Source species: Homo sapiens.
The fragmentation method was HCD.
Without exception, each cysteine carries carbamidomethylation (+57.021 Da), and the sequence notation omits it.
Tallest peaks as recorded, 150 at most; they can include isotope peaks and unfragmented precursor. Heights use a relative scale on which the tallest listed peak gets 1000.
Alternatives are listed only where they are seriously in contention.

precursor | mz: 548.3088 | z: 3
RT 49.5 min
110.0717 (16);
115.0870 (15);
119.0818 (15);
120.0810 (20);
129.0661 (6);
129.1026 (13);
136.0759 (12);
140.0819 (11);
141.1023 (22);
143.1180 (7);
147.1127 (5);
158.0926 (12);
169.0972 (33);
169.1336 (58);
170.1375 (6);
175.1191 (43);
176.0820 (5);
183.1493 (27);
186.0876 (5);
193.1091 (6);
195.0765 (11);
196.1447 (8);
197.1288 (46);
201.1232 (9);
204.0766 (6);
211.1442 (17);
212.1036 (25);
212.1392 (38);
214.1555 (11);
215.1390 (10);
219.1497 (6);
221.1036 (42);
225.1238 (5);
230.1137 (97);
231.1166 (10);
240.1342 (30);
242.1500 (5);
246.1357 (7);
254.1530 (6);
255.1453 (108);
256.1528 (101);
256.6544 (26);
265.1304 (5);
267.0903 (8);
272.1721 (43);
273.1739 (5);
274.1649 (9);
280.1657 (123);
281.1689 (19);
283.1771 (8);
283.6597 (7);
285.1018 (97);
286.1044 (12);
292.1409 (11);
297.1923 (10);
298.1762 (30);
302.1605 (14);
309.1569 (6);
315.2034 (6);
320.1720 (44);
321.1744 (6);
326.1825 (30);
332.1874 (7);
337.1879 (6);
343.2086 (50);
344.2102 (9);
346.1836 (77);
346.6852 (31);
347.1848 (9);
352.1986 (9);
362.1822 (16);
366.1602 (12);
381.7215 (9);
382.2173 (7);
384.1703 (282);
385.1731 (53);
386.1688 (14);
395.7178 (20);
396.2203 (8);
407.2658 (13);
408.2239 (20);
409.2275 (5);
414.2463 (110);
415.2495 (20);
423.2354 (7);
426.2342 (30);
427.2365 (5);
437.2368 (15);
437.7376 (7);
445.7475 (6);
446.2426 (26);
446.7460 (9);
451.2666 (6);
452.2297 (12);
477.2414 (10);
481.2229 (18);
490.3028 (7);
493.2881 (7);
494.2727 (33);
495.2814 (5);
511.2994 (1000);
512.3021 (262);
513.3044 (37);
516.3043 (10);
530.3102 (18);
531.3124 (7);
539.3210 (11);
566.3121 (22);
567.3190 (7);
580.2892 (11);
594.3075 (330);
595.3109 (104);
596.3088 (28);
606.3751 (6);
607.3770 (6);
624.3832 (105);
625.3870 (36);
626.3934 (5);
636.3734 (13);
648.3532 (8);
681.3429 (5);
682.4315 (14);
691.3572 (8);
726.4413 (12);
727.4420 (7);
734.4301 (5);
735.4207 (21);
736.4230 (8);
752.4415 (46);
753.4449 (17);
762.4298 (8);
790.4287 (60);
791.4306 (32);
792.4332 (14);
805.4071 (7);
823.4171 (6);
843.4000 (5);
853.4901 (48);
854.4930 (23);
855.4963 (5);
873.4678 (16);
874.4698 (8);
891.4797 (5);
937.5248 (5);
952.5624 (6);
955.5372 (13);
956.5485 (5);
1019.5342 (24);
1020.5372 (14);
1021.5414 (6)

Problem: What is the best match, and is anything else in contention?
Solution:
1. M[Oxidation]HVPLPVTQLPAAPR, near certain, 99%

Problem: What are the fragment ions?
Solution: y1 +R 175.1191, y2 +P 272.1721, y3 +A 343.2086, y4 +A 414.2463, y5 +P 511.2994, y5^2 256.1528, y6 +L 624.3832, y7 +Q 752.4415, y8 +T 853.4901, y9 +V 952.5624, b2 +M[Oxidation]H 285.1018, b3 +V 384.1703, b4 +P 481.2229, b5 +L 594.3075, b6 +P 691.3572, b6^2 346.1836, b7 +V 790.4287, b7^2 395.7178, b8 +T 891.4797, b8^2 446.2426, b9 +Q 1019.5342, y1-NH3 158.0926, y2-NH3 255.1453, y3-NH3 326.1825, y5-NH3 494.2727, y7-NH3 735.4207, y10-H2O^2 516.3043, b2-CH4SO 221.1036, b2-H2O 267.0903, b3-CH4SO 320.1720, b3-H2O 366.1602, b5-CH4SO 530.3102, b8-H2O 873.4678, b8-H2O^2 437.2368, b9-CH4SO 955.5372, a5 566.3121, a7 762.4298, internal PA-CO 141.1023, internal PA 169.0972, internal VP-CO 169.1336, internal PL-CO 183.1493, internal VP 197.1288, internal VT 201.1232, internal PL 211.1442, internal TQ-H2O 212.1036, internal QL-CO 214.1555, internal TQ 230.1137, internal PAA 240.1342, internal QL 242.1500, internal PVT-H2O 280.1657, internal PVT 298.1762, internal PAAP 337.1879, internal VPLP 407.2658, internal PVTQ 426.2342, internal PVTQL 539.3210, internal PLPVTQ 636.3734, imm H 110.0717, internal VP-CO M+1 170.1375, internal TQ M+1 231.1166, y5^2 M+1 256.6544, y2 M+1 273.1739, internal PVT-H2O M+1 281.1689, b2 M+1 286.1044, b3-CH4SO M+1 321.1744, y3 M+1 344.2102, b6^2 M+1 346.6852, b6^2 M+2 347.1848, b3 M+1 385.1731, b7^2 M+1 396.2203, y4 M+1 415.2495, internal PVTQ M+1 427.2365, b8-H2O^2 M+1 437.7376, b8^2 M+1 446.7460, y5 M+1 512.3021, y5 M+2 513.3044, b5-CH4SO M+1 531.3124, a5 M+1 567.3190, b5 M+1 595.3109, b5 M+2 596.3088, y6 M+1 625.3870, y6 M+2 626.3934, y7-NH3 M+1 736.4230, y7 M+1 753.4449, b7 M+1 791.4306, b7 M+2 792.4332, y8 M+1 854.4930, y8 M+2 855.4963, b8-H2O M+1 874.4698, b9-CH4SO M+1 956.5485, b9 M+1 1020.5372, b9 M+2 1021.5414

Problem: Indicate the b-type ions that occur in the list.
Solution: b2, b3, b4, b5, b6, b7, b8 and b9.